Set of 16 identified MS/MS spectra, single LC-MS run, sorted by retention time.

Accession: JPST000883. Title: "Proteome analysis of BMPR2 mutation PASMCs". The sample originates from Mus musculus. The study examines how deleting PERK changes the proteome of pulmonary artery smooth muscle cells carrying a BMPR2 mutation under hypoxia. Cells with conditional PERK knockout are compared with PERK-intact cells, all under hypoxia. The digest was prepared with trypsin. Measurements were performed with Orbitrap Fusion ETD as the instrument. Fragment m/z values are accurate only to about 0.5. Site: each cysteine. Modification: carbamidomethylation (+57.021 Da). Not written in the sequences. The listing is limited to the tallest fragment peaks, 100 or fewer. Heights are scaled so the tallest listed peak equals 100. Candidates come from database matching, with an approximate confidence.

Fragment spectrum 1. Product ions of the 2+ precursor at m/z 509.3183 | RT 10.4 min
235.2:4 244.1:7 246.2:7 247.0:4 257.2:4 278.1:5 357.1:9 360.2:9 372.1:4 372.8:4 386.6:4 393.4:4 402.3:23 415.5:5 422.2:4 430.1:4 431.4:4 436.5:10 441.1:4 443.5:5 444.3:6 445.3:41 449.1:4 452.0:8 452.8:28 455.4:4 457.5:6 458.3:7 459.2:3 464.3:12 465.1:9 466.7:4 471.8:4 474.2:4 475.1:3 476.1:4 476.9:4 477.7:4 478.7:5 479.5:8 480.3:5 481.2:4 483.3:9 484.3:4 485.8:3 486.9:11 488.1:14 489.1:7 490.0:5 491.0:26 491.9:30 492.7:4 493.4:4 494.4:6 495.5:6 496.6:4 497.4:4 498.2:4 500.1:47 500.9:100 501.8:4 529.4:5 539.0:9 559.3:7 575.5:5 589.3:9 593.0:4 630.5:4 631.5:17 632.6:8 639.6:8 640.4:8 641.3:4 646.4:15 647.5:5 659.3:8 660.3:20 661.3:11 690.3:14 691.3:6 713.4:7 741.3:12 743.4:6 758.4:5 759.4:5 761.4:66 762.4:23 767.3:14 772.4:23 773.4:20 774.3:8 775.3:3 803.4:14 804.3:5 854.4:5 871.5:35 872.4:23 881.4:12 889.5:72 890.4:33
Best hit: KKDSSLIVK
ID confidence: 0.99
Modifications: none
Molecular formula: C45H84N12O14
Intensity explained: 35%
Bonds covered: 7 of 8
Protein: Stromelysin-1 (Mmp3, P28862)
Fragment assignments: y2 at 246.2 | b2 at 257.2 | y8^2 at 445.3 | parent-H2O^2 at 500.1 | y5 at 559.3 | y6 at 646.4 | y6 iso1 at 647.5 | b6 at 659.3 | y7-H2O at 743.4 | y7 at 761.4 | y7 iso1 at 762.4 | b7 at 772.4 | b8-NH3 at 854.4 | b8 at 871.5 | y8 at 889.5 | y8 iso1 at 890.4

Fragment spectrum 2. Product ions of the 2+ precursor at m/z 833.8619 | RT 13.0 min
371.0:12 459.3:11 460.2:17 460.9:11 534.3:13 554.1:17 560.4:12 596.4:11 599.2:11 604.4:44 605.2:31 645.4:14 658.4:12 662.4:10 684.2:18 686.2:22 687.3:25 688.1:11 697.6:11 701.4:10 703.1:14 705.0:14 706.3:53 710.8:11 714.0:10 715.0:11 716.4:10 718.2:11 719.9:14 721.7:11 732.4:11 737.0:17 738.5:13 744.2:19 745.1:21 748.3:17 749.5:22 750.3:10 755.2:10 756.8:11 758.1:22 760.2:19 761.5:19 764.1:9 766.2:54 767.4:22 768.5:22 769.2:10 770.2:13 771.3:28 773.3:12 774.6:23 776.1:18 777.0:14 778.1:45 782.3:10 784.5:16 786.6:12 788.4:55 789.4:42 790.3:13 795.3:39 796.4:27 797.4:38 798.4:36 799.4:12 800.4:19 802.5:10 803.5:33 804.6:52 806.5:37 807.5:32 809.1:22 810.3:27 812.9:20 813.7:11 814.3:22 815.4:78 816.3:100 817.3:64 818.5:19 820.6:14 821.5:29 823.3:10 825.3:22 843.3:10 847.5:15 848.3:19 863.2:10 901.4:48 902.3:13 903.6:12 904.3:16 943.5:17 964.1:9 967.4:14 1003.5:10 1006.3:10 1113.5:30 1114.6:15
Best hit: SGEADSRVVPDSCCK
ID confidence: 0.99
Modifications: only the fixed ones
Molecular formula: C64H107N21O27S2
Intensity explained: 13%
Bonds covered: 5 of 14
Protein: CD151 antigen (Cd151, O35566)
Fragment assignments: b5 at 460.2 | y4 at 554.1 | y10^2 at 604.4 | b7-NH3 at 686.2 | b7 at 703.1 | y6 at 766.2 | b8 at 802.5 | b9 at 901.4 | b9 iso1 at 902.3 | b11 at 1113.5 | b11 iso1 at 1114.6

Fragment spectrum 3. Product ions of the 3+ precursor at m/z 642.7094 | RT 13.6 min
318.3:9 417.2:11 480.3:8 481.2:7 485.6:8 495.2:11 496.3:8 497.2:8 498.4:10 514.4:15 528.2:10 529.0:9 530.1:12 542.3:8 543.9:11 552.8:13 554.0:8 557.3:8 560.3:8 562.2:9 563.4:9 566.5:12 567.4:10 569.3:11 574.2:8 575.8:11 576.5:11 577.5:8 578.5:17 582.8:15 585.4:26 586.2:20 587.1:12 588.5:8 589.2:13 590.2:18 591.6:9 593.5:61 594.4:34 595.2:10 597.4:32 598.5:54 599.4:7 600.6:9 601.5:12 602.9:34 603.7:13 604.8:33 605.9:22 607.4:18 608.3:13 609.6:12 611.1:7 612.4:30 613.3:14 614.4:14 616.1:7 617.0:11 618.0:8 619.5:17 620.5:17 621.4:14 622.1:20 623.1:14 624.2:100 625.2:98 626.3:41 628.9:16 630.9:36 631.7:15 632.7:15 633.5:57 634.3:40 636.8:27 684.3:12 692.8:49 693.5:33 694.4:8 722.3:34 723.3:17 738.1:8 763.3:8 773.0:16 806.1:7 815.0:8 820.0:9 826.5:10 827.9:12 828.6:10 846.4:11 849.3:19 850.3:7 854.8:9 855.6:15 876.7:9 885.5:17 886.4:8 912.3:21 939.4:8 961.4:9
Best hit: SIGQRPVPGVGRPKPQPR
ID confidence: 0.90
Modifications: none
Molecular formula: C84H144N30O22
Intensity explained: 9%
Bonds covered: 4 of 17
Protein: Myosin IF (Myo1f, Q8CG29)
Fragment assignments: y4 at 497.2 | b5 at 542.3 | b12^2 at 602.9 | y13^2 at 692.8 | y6 at 722.3 | y6 iso1 at 723.3 | b17^2 at 876.7

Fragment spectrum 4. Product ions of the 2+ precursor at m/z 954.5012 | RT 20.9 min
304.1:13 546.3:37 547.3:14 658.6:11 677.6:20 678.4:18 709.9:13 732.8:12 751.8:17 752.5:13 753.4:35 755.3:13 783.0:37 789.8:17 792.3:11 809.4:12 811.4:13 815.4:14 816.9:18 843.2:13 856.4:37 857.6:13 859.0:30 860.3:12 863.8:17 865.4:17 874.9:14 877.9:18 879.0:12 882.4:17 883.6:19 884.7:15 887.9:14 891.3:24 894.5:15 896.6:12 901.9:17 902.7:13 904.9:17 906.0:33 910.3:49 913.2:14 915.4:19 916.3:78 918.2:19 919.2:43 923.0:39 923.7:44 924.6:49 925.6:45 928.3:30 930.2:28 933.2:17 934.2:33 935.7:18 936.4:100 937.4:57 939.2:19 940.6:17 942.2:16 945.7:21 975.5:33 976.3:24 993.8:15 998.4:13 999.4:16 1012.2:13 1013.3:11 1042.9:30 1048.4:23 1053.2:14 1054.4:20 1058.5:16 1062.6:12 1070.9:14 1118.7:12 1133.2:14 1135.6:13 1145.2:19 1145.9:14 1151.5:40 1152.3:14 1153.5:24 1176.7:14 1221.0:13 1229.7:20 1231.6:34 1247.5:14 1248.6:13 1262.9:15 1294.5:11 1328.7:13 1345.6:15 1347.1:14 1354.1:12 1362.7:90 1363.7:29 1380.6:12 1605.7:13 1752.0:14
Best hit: RLEEQAALHKADIEER
ID confidence: 0.90
Modifications: none
Molecular formula: C80H134N26O28
Intensity explained: 16%
Bonds covered: 7 of 15
Protein: Plectin (Plec, Q9QXS1)
Fragment assignments: y2 at 304.1 | y4 at 546.3 | y4 iso1 at 547.3 | y7 at 860.3 | b8-NH3 at 894.5 | parent-H2O^2 at 945.7 | b9 at 1048.4 | b10 at 1176.7 | b11-H2O at 1229.7 | b11 at 1247.5 | b11 iso1 at 1248.6 | b12-NH3 at 1345.6 | b12 at 1362.7 | b12 iso1 at 1363.7 | y12 at 1380.6 | y15 at 1752.0

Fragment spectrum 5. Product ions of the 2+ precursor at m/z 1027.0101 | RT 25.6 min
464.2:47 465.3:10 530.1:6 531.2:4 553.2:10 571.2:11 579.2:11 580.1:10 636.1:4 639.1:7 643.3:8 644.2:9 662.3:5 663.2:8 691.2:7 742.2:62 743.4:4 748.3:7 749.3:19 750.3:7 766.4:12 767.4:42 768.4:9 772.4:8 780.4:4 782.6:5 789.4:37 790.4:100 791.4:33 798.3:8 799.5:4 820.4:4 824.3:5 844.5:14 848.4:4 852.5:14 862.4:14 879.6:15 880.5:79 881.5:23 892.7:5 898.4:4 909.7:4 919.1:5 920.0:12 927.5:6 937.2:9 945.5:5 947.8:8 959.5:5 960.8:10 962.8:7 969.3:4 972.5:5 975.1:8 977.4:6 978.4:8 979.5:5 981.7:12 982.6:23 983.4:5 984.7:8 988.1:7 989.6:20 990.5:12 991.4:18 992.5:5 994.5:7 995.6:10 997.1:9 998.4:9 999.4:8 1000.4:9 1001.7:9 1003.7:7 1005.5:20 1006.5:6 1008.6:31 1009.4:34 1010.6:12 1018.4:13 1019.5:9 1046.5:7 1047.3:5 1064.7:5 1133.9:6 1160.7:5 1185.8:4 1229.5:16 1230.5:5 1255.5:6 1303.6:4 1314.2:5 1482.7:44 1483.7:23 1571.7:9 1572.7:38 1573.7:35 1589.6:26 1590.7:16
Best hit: QGAAQDPGVPGVRPSGDPGYK
ID confidence: 0.90
Modifications: none
Molecular formula: C88H137N27O30
Intensity explained: 29%
Bonds covered: 7 of 20
Protein: Interleukin-4 receptor subunit alpha (Il4r, P16382)
Fragment assignments: y4 at 464.2 | y4 iso1 at 465.3 | b6-H2O at 553.2 | b6 at 571.2 | y5 at 579.2 | y6 at 636.1 | y15^2 at 742.2 | y8 at 820.4 | b9 at 824.3 | y9-NH3 at 959.5 | b11 at 978.4 | b11 iso1 at 979.5 | y12 at 1229.5 | y12 iso1 at 1230.5 | y15 at 1482.7 | y15 iso1 at 1483.7 | b17-H2O at 1571.7 | b17-NH3 at 1572.7 | b17-NH3 iso1 at 1573.7 | b17 at 1589.6 | b17 iso1 at 1590.7

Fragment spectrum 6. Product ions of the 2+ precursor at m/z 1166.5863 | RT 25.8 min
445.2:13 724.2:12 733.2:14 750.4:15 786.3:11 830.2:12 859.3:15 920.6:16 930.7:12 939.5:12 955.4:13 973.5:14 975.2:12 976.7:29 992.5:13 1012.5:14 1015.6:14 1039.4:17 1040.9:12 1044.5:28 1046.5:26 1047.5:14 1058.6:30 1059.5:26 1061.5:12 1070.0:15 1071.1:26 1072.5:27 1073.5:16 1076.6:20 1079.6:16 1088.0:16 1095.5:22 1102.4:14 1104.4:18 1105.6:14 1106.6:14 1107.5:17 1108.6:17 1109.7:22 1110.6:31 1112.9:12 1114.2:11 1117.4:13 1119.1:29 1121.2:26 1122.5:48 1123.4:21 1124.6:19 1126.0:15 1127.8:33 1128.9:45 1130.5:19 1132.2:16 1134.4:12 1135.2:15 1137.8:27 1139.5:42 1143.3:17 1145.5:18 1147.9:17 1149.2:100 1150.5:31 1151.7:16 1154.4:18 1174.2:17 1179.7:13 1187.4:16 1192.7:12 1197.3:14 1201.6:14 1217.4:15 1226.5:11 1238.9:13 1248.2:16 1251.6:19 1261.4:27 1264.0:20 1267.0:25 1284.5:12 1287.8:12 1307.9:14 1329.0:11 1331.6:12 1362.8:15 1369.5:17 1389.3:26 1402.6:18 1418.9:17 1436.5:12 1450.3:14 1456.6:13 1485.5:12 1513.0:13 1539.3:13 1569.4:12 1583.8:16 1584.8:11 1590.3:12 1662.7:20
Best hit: SKESLQEAGKSDANTDLIGGSPK
ID confidence: 0.90
Modifications: none
Molecular formula: C96H162N28O39
Intensity explained: 8%
Bonds covered: 7 of 22
Protein: Monocarboxylate transporter 1 (Slc16a1, P53986)
Fragment assignments: y5 at 445.2 | y8 at 786.3 | b10 at 1058.6 | y11 at 1072.5 | y11 iso1 at 1073.5 | b11 at 1145.5 | b13 at 1331.6 | y14 at 1402.6

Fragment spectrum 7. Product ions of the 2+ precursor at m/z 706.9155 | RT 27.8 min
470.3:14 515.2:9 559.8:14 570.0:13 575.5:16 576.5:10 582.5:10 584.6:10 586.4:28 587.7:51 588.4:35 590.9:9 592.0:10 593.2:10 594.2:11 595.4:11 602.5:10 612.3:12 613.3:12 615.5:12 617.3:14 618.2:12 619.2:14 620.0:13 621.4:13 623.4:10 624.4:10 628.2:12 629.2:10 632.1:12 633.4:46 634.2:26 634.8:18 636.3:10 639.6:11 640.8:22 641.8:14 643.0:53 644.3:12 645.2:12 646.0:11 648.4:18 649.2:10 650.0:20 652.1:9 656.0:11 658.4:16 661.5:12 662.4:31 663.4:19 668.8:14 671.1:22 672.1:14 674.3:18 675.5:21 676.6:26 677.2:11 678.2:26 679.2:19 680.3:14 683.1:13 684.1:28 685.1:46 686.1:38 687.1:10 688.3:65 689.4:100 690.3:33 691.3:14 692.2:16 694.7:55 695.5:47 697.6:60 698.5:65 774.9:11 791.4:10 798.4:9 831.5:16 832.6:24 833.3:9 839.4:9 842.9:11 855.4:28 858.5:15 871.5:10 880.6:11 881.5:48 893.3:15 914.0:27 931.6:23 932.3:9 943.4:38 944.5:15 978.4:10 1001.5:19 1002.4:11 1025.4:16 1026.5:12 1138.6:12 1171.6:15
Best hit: KIIDNVRGELQK
ID confidence: 0.90
Modifications: none
Molecular formula: C61H109N19O19
Intensity explained: 12%
Bonds covered: 6 of 11
Protein: Cytoplasmic dynein 1 heavy chain 1 (Dync1h1, Q9JHU4)
Fragment assignments: b4 at 470.3 | y11^2 at 643.0 | parent-H2O^2 at 697.6 | b7 at 839.4 | y8 at 943.4 | y8 iso1 at 944.5 | b9 at 1025.4 | b9 iso1 at 1026.5 | b10 at 1138.6 | y10 at 1171.6

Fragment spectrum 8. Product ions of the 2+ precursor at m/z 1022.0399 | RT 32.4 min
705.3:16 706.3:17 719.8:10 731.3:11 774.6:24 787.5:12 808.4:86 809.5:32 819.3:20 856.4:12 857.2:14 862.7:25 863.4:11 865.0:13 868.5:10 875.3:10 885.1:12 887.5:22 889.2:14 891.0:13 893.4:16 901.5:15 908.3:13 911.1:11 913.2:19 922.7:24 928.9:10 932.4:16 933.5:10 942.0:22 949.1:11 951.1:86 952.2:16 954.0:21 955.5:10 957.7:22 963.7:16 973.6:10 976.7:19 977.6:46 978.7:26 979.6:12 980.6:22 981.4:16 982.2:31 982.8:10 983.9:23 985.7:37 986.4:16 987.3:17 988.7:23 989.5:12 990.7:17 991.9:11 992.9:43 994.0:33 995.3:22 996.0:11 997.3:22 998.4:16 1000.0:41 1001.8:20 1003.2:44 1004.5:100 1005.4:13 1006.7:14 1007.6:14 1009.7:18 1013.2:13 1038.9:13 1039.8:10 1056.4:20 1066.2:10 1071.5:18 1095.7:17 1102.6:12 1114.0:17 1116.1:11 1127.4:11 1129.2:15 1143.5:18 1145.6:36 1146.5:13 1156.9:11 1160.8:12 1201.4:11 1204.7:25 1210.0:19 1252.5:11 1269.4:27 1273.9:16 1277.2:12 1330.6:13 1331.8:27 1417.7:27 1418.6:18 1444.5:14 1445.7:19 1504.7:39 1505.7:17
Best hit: AAGPLESSGKEEITQLKER
ID confidence: 0.99
Modifications: none
Molecular formula: C86H147N25O32
Intensity explained: 14%
Bonds covered: 6 of 18
Protein: Ribosome-binding protein 1 (Rrbp1, Q99PL5)
Fragment assignments: y7 at 887.5 | y17^2 at 951.1 | parent-H2O^2 at 1013.2 | y9 at 1145.6 | y9 iso1 at 1146.5 | y11 at 1330.6 | y12 at 1417.7 | y12 iso1 at 1418.6 | y13 at 1504.7 | y13 iso1 at 1505.7

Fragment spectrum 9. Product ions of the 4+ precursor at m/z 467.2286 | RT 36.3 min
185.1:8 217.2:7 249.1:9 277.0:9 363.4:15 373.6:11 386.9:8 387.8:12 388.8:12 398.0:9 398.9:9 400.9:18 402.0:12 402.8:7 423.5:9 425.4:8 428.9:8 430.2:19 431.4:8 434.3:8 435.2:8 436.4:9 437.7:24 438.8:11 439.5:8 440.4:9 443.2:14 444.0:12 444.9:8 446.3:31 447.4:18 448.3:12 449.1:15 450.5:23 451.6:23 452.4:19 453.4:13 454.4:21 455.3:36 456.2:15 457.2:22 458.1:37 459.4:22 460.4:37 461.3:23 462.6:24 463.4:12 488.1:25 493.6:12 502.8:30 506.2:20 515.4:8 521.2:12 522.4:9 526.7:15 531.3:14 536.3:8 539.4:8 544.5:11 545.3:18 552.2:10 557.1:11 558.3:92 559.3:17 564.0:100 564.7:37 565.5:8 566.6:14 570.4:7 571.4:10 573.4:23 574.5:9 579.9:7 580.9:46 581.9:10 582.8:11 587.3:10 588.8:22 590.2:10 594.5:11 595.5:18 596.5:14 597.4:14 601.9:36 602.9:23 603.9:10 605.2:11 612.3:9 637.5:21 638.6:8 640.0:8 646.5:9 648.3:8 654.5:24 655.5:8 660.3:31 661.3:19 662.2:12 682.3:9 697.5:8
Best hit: EIQSSNLETAM[Oxidation]SVIGDR
ID confidence: 0.90
Modifications: oxidation on M11
Molecular formula: C75H128N22O31S
Intensity explained: 10%
Bonds covered: 5 of 16
Protein: Huntingtin-interacting protein K (Hypk, Q9CR41)
Fragment assignments: b4 at 458.1 | y4 at 460.4 | b5 at 545.3 | b11-H2O^2 at 601.9 | y6 at 646.5 | b12^2 at 654.5

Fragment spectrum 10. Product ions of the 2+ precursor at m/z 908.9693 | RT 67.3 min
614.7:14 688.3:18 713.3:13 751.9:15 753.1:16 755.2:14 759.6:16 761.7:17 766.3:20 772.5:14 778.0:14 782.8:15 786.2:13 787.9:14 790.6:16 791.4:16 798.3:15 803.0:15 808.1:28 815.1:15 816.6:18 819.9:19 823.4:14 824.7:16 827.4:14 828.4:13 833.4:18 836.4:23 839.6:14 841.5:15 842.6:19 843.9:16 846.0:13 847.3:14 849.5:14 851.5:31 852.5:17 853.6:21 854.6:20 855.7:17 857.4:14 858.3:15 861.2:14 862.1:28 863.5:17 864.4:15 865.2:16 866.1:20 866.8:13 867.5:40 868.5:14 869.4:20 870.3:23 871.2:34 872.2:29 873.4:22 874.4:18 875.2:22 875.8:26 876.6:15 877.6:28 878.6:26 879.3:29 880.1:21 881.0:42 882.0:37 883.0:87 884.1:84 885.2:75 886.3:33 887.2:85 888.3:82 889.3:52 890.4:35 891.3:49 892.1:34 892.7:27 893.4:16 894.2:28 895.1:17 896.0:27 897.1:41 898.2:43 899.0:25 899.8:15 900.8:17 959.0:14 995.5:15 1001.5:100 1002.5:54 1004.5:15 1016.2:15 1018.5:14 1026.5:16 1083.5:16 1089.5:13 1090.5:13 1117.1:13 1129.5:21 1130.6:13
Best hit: LWGEAMKPLPMMSGLR
ID confidence: 0.90
Modifications: none
Molecular formula: C81H133N21O20S3
Intensity explained: 10%
Bonds covered: 3 of 15
Protein: Potassium voltage-gated channel subfamily E member 4 (Kcne4, Q9WTW3)
Fragment assignments: b6 at 688.3 | b7-H2O at 798.3 | y9 at 1001.5 | y9 iso1 at 1002.5 | b9 at 1026.5 | y10 at 1129.5 | y10 iso1 at 1130.6

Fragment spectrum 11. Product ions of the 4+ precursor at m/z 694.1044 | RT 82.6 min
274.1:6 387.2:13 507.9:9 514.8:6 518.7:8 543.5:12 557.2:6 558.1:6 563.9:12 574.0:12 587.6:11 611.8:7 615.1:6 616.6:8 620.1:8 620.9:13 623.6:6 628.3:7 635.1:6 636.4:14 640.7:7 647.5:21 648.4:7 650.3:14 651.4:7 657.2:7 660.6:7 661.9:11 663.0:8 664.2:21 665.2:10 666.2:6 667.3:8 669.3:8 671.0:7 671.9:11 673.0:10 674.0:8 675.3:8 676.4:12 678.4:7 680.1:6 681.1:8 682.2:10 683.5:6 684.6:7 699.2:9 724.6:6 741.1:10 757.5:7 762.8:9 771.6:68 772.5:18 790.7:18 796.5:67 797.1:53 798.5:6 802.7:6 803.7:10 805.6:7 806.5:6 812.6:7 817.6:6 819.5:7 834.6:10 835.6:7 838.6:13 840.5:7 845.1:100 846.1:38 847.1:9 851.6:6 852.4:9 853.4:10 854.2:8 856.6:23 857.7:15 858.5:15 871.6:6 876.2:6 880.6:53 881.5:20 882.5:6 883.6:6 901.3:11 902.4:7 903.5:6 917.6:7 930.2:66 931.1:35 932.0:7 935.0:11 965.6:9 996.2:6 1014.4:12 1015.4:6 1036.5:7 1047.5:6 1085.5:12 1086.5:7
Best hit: AMALPSSGEGLAFFTFPNIDSPTKFK
ID confidence: 0.90
Modifications: none
Molecular formula: C129H193N29O37S
Intensity explained: 33%
Bonds covered: 9 of 25
Protein: Heme oxygenase 1 (Hmox1, P14901)
Fragment assignments: b3 at 274.1 | b4 at 387.2 | y14^3 at 563.9 | y10^2 at 574.0 | y15^3 at 587.6 | y11^2 at 647.5 | b15^2 at 741.1 | y13^2 at 771.6 | y22^3 at 796.5 | y14^2 at 845.1 | y15^2 at 880.6 | b10 at 901.3 | b10 iso1 at 902.4 | y17^2 at 965.6 | b11 at 1014.4 | b11 iso1 at 1015.4 | b12 at 1085.5 | b12 iso1 at 1086.5

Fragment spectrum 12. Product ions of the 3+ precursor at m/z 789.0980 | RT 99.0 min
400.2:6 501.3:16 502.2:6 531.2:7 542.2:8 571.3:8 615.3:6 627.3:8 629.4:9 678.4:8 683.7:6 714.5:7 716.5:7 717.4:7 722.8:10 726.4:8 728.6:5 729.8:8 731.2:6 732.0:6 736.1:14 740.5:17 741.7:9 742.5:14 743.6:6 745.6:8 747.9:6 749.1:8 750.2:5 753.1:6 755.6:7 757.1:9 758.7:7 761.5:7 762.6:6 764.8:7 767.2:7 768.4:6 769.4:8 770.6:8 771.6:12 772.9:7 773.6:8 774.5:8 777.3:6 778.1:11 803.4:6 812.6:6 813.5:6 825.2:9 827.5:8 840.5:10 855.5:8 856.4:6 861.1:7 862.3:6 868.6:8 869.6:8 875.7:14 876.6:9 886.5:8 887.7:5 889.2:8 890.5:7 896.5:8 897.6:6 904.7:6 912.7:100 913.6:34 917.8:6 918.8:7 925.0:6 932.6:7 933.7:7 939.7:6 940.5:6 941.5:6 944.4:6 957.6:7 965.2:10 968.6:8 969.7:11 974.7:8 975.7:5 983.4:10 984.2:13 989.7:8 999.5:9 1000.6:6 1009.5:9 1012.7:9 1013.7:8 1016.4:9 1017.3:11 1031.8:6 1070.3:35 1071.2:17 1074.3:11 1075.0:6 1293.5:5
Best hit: LSDPVDLGVISDWLLLQTPQR
ID confidence: 0.99
Modifications: none
Molecular formula: C107H173N27O33
Intensity explained: 15%
Bonds covered: 10 of 20
Protein: Low affinity immunoglobulin gamma Fc region receptor III (Fcgr3, P08508)
Fragment assignments: y3 at 400.2 | y4 at 501.3 | y4 iso1 at 502.2 | b6 at 627.3 | y5 at 629.4 | b7 at 740.5 | y6 at 742.5 | y6 iso1 at 743.6 | a8 at 769.4 | y7 at 855.5 | b9 at 896.5 | b9 iso1 at 897.6 | y8 at 968.6 | b10 at 1009.5 | y19-H2O^2 at 1074.3

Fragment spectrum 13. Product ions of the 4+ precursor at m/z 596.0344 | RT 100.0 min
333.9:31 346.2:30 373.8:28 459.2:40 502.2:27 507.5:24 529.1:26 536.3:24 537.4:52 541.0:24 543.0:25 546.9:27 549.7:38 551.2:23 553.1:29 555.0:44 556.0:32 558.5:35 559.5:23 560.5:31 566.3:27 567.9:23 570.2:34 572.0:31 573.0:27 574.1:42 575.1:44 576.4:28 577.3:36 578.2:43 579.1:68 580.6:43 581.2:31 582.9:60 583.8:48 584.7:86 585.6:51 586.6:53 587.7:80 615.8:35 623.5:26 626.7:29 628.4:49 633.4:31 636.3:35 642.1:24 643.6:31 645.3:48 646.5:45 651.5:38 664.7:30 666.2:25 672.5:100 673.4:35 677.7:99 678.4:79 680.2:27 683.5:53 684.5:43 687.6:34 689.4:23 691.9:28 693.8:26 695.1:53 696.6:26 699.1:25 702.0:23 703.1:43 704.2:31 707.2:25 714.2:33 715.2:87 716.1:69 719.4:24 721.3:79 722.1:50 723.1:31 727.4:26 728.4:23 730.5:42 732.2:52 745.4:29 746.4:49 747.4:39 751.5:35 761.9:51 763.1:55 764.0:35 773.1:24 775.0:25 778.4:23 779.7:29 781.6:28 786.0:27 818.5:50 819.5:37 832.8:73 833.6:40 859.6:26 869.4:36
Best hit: AENSRSTGGGLMEEMNAMLARR
ID confidence: 0.85
Other contenders: something else (prob. 0.15)
Modifications: none
Molecular formula: C93H161N33O34S3
Intensity explained: 7%
Bonds covered: 4 of 21
Protein: Vasodilator-stimulated phosphoprotein (Vasp, P70460)
Fragment assignments: b7^2 at 373.8 | b12^2 at 581.2 | b6 at 645.3 | b7 at 746.4 | y15^2 at 818.5 | b16^2 at 832.8

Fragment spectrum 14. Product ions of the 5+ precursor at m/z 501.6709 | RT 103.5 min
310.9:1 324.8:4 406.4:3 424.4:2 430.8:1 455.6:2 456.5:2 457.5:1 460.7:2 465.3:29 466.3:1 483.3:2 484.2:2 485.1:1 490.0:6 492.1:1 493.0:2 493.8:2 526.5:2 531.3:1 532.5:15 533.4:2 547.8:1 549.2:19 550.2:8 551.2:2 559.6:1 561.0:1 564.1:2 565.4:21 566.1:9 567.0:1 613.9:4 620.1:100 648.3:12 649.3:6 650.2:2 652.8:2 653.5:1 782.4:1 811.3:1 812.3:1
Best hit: KWSFVYVFHTLGQYFQKLGR
ID confidence: 0.90
Modifications: none
Molecular formula: C123H174N30O27
Intensity explained: 66%
Bonds covered: 4 of 19
Protein: Transmembrane glycoprotein NMB (Gpnmb, Q99P91)
Fragment assignments: b5^2 at 324.8 | b6^2 at 406.4 | y13^3 at 532.5 | b4 at 549.2 | b4 iso1 at 550.2 | y14^3 at 565.4 | y15^3 at 620.1 | b5 or b10^2 at 648.3 | y16^3 at 652.8

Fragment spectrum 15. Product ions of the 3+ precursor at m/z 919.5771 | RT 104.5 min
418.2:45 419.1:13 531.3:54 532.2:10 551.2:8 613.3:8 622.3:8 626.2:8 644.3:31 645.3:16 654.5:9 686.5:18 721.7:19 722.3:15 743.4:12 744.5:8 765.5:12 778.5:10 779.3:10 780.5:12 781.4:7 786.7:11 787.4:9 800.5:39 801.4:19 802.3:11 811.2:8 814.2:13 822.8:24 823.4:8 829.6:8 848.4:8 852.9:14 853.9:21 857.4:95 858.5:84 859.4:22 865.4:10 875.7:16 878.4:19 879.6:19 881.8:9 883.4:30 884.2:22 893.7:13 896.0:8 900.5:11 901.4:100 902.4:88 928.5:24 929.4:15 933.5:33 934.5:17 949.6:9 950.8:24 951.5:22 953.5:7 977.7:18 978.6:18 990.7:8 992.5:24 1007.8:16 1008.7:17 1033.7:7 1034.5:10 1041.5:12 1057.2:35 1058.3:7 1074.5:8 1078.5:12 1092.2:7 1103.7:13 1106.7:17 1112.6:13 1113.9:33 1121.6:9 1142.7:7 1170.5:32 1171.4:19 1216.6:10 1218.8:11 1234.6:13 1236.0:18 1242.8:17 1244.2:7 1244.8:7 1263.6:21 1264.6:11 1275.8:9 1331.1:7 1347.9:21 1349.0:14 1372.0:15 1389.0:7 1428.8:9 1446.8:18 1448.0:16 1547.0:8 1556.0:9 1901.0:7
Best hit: SSVPVVGIVLGLLLVVVAIAGGVLLWGR
ID confidence: 0.99
Modifications: none
Molecular formula: C132H226N32O31
Intensity explained: 44%
Bonds covered: 17 of 27
Protein: IgG receptor FcRn large subunit p51 (Fcgrt, Q61559)
Fragment assignments: y3 at 418.2 | y3 iso1 at 419.1 | y4 at 531.3 | y4 iso1 at 532.2 | b6-H2O at 551.2 | y5 at 644.3 | y5 iso1 at 645.3 | y6 at 743.4 | y7 at 800.5 | y7 iso1 at 801.4 | b17-H2O^2 at 814.2 | y8 at 857.4 | y9 at 928.5 | y9 iso1 at 929.4 | b10-H2O at 933.5 | b10-H2O iso1 at 934.5 | b20^2 at 950.8 | b10 at 951.5 | b22^2 at 1007.8 | b11 at 1008.7 | y10 at 1041.5 | b23^2 at 1057.2 | b12-H2O at 1103.7 | y11 at 1112.6 | b24^2 at 1113.9 | b12 at 1121.6 | b25^2 at 1170.5 | b13-H2O at 1216.6 | b13 at 1234.6 | y25^2 at 1242.8 | b26^2 at 1263.6 | b14 at 1347.9 | b14 iso1 at 1349.0 | b15 at 1446.8 | b15 iso1 at 1448.0

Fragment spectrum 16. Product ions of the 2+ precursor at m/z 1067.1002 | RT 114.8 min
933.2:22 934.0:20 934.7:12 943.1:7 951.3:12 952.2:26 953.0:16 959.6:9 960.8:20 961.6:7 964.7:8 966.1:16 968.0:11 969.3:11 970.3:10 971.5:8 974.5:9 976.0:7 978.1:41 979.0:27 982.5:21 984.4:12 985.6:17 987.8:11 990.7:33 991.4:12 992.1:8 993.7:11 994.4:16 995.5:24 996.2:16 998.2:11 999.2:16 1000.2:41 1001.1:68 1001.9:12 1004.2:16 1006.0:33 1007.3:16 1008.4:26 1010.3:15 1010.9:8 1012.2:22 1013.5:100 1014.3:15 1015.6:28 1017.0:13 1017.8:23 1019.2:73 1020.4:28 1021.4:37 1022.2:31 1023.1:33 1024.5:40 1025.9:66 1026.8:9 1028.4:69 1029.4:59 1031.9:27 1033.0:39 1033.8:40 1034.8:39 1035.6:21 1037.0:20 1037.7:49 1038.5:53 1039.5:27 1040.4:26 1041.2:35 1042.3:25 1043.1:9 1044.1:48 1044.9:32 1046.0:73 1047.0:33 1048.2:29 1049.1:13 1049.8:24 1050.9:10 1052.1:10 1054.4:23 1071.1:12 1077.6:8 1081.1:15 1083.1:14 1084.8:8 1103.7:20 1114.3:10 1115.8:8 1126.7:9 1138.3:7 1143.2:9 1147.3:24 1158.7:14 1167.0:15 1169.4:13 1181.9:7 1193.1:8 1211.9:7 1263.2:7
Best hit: VASLIAHKGLVPTKLDPEGST
ID confidence: 0.90
Modifications: none
Molecular formula: C95H161N25O30
Intensity explained: 1%
Bonds covered: 1 of 20
Protein: Ankyrin repeat domain 24 (Ankrd24, D6RE46)
Fragment assignments: b10 at 990.7